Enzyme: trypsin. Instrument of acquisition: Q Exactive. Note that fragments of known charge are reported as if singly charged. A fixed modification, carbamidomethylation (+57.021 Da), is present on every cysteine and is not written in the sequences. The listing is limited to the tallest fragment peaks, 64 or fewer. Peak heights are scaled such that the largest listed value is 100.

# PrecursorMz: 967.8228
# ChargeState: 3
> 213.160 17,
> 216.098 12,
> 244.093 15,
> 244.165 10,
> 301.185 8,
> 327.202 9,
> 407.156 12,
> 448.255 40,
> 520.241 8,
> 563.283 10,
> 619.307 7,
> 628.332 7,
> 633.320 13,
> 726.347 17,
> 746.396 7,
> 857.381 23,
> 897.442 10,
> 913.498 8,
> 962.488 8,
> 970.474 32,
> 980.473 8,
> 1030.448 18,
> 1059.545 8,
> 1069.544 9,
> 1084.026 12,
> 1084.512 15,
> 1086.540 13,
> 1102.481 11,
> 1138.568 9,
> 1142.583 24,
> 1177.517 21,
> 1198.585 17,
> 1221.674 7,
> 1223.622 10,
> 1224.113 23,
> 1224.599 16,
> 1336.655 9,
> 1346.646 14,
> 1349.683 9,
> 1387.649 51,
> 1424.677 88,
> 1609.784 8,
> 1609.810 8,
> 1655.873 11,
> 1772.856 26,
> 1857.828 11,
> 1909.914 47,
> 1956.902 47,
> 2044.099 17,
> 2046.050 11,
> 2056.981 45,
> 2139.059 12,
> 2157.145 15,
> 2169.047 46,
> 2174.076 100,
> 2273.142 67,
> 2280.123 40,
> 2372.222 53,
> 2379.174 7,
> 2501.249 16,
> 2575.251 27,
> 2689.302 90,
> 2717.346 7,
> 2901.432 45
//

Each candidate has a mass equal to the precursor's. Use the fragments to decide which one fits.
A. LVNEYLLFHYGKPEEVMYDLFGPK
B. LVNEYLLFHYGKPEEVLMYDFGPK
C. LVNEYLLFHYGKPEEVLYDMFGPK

LVNEYLLFHYGKPEEVLMYDFGPK, listed as B. Count the b and y ions that match: 18 for A, 21 for B and 19 for C.

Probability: 0.99
Identified fragments: y(2)+ (244.165), y(3)+ (301.185), y(4)+ (448.255), y(5)+ (563.283), y(6)+ (726.347), y(7)+ (857.381), y(8)+ (970.474), y(9)+ (1069.544), y(10)+ (1198.585), y(12)+ (1424.677), y(14)+ (1609.784), y(15)+ (1772.856), y(16)+ (1909.914), y(17)+ (2056.981), y(20)++ (1223.622), y(21)+ (2575.251), y(22)+ (2689.302), b(2)+ (213.160), b(3)+ (327.202), b(5)+ (619.307), b(11)+ (1349.683), y(22)-NH3++ (1336.655), internal NEY (407.156), internal NEYL (520.241)